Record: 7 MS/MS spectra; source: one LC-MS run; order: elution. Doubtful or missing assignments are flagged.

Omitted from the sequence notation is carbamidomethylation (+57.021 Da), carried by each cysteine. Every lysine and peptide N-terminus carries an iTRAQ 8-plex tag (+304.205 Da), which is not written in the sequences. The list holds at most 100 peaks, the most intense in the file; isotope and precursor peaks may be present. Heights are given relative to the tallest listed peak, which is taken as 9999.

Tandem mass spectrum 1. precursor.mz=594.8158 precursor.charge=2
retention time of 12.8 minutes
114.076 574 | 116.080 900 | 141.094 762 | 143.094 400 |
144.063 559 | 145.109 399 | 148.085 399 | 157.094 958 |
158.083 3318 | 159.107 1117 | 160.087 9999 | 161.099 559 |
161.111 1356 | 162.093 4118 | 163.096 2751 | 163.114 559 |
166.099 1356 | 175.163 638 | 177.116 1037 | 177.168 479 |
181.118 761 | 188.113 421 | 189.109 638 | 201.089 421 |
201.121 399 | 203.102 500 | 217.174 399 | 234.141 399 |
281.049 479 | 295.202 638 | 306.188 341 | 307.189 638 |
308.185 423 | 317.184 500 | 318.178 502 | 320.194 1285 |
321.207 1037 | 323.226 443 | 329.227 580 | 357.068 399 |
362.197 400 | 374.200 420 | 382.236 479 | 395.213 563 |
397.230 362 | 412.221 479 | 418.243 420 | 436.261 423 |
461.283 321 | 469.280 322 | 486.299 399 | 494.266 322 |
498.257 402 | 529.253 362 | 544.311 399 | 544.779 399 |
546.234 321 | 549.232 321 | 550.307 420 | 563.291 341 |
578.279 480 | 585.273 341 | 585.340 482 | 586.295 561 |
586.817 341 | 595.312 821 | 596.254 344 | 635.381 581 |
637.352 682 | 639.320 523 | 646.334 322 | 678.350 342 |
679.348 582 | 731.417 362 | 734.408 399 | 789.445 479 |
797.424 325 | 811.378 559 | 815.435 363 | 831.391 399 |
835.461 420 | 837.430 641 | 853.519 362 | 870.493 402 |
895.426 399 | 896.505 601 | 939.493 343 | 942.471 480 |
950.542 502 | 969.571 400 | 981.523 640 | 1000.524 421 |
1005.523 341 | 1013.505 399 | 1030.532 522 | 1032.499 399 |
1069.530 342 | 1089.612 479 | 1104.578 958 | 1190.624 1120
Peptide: no peptide assigned

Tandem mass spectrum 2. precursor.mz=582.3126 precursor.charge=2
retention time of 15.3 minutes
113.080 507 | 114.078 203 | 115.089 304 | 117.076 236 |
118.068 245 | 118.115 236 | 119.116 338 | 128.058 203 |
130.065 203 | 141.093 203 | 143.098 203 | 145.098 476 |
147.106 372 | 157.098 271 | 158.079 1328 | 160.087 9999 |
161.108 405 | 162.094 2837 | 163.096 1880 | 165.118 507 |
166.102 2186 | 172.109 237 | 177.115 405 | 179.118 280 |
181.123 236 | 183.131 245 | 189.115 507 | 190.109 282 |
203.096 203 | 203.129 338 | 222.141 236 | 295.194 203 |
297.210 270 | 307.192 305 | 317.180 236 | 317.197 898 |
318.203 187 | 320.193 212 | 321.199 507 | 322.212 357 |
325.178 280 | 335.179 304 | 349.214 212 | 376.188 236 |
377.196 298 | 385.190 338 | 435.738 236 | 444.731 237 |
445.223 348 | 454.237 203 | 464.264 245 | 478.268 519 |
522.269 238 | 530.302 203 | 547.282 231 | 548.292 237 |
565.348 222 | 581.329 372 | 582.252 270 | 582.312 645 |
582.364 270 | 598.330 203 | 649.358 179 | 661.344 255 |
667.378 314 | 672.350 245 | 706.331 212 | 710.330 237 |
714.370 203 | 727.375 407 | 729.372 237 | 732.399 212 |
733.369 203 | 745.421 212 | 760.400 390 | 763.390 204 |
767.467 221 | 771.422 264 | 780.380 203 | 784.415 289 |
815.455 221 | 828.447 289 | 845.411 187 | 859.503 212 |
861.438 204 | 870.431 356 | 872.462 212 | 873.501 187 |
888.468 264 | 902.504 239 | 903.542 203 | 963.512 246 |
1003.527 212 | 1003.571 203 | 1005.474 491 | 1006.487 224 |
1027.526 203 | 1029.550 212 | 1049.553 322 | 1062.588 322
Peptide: no reliable match

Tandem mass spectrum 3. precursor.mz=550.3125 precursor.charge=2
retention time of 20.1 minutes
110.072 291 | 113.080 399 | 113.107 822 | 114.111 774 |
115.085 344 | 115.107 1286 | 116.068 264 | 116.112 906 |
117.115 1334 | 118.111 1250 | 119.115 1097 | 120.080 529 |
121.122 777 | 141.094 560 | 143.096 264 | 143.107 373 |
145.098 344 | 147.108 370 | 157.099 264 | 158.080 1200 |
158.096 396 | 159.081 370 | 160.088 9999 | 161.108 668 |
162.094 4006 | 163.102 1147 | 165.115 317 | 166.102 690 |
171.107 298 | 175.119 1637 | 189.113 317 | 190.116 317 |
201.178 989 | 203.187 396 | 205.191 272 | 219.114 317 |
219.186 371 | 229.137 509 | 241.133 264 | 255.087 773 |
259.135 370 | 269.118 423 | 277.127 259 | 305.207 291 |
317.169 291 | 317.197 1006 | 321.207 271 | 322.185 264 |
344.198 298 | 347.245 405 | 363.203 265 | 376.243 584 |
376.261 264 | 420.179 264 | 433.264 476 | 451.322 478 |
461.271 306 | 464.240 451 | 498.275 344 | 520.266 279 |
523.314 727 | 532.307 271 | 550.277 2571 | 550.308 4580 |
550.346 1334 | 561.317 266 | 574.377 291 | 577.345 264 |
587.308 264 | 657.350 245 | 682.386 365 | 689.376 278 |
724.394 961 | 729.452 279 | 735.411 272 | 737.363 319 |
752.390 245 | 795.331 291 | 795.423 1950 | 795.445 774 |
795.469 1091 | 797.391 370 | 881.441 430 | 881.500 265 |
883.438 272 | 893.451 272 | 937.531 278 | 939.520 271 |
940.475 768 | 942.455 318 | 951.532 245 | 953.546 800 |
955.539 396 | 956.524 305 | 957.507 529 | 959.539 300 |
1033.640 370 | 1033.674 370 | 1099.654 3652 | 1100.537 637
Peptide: no confident match

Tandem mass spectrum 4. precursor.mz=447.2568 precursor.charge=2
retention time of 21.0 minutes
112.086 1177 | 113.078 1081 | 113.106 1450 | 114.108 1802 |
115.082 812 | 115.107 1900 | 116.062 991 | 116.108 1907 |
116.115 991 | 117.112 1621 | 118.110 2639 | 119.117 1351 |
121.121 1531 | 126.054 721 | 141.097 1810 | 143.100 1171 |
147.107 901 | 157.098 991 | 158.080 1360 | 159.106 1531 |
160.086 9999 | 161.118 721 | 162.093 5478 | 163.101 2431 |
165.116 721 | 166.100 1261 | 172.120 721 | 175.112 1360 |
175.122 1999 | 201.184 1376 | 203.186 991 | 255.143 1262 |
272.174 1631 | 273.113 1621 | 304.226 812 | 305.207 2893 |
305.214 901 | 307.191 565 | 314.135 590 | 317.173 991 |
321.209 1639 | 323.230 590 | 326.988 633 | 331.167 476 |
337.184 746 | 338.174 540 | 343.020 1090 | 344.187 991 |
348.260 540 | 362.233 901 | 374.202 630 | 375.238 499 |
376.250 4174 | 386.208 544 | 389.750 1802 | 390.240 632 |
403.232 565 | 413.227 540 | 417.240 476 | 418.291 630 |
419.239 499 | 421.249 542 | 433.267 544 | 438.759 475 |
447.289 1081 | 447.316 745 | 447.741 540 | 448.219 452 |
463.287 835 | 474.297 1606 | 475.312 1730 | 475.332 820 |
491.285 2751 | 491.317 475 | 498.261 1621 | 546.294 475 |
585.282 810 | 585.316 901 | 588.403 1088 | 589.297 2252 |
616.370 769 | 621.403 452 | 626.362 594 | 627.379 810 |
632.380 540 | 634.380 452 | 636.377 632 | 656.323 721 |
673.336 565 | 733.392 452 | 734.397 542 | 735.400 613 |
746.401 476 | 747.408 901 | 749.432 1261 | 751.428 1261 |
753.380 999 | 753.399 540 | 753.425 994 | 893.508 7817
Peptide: unidentified

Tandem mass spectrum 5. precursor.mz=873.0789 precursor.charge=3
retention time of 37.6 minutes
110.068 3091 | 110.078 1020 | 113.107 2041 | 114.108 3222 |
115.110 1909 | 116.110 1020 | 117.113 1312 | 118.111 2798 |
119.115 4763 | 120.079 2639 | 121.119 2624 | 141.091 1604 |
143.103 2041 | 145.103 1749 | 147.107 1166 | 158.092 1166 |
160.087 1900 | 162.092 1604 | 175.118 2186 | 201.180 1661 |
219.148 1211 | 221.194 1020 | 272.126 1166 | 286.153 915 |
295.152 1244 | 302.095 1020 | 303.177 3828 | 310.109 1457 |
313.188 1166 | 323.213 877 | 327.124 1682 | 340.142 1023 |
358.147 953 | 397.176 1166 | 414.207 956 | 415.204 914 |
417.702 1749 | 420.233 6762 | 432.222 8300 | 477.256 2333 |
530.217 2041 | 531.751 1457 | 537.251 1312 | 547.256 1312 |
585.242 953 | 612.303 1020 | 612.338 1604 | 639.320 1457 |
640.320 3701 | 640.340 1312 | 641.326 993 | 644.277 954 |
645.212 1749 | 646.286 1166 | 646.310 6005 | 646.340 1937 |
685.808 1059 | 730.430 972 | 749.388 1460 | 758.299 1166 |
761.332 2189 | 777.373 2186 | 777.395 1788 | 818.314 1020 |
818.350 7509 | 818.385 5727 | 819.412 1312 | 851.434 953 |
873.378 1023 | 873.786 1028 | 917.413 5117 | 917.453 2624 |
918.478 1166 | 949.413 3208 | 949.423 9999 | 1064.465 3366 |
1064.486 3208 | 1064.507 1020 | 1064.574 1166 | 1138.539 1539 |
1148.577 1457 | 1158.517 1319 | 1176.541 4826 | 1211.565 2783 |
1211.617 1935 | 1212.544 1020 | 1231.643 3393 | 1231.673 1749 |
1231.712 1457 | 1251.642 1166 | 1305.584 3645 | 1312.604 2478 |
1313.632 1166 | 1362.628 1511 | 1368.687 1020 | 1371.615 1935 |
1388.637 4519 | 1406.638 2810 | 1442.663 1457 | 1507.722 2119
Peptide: unknown

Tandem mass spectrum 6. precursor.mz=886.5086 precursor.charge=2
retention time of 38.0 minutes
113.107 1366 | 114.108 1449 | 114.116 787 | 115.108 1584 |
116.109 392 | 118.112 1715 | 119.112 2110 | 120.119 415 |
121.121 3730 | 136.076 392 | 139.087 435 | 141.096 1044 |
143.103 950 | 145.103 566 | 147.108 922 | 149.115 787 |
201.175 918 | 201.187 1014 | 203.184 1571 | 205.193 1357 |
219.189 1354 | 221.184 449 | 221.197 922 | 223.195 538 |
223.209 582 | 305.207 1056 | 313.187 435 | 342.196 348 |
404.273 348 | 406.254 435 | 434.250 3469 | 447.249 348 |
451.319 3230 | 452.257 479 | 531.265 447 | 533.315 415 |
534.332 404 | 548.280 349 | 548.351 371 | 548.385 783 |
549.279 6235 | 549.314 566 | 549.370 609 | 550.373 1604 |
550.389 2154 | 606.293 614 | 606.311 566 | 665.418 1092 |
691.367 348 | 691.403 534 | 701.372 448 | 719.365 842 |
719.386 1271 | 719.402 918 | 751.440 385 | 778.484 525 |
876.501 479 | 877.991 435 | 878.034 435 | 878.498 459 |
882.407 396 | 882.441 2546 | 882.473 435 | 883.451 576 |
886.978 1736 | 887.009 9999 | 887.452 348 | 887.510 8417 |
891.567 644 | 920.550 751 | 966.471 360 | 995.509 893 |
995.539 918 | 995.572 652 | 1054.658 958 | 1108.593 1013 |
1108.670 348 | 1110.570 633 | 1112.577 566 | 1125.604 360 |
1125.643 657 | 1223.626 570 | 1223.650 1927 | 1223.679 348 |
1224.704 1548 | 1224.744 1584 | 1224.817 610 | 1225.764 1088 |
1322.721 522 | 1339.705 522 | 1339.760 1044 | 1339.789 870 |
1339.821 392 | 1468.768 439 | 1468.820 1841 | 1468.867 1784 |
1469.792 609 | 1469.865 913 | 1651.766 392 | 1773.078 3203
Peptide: ENGIYLIDVK
Est. probability: 85%
Molecular formula: C67[13C]14H134N18[15N]2O23 | Precursor error: -17.7 ppm | Share of listed intensity explained: 25% | Backbone bonds with an ion: 8 of 9 | Source protein: Filamin-A (Flna, Q8BTM8) | Residues: 2396-2405
Marked peaks: 113.107 = tag reporter, 114.108 = tag reporter, 114.116 = tag reporter, 115.108 = tag reporter, 116.109 = tag reporter, 118.112 = tag reporter, 119.112 = tag reporter, 120.119 = tag reporter, 121.121 = tag reporter, 136.076 = immonium Y, 406.254 = a(1), 434.250 = b(1), 451.319 = y(1), 531.265 = b(2)-NH3, 550.389 = y(2), 665.418 = y(3), 701.372 = b(4)-NH3, 778.484 = y(4), 891.567 = y(5), 1054.658 = y(6), 1224.744 = y(8)

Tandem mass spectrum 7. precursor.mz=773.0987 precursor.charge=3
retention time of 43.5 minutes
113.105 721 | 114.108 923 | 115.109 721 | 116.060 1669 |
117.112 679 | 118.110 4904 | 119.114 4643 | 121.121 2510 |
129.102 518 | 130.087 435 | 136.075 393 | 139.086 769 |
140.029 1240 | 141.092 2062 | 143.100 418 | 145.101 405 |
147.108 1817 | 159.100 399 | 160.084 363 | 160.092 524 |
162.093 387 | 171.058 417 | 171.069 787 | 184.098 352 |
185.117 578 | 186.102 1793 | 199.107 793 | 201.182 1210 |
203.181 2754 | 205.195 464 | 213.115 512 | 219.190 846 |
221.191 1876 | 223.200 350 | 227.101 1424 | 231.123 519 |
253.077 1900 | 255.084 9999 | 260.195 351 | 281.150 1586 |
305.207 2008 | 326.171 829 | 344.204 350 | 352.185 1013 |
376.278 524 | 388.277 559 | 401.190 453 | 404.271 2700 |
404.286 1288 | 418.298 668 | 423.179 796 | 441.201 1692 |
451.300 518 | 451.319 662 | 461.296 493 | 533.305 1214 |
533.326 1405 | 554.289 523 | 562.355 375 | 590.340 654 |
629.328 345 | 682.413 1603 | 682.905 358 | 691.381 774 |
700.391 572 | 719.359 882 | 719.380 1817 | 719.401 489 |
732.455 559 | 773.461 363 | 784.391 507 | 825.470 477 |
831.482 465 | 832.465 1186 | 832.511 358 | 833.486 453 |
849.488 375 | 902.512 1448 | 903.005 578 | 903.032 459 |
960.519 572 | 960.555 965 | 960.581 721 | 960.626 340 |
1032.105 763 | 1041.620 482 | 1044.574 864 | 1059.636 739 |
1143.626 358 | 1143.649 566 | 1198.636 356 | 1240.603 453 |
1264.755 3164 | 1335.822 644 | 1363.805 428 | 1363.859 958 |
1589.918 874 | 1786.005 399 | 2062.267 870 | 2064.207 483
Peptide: no peptide assigned

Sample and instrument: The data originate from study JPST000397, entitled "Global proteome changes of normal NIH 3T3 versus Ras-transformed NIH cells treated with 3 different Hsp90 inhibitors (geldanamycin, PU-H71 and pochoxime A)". organism=Mus musculus. Recorded for this sample: material: cultured fibroblast cells; time: 24 h treatment; medium: DMEM with 10% fetal bovine serum; mixed in run: normal NIH-3T3 and Ras-transformed NIH-3T3 cells treated with vehicle (DMSO), geldanamycin, PU-H71 or pochoxime A. The protein sample was treated with trypsin for digestion. Note that the instrument was TripleTOF 5600.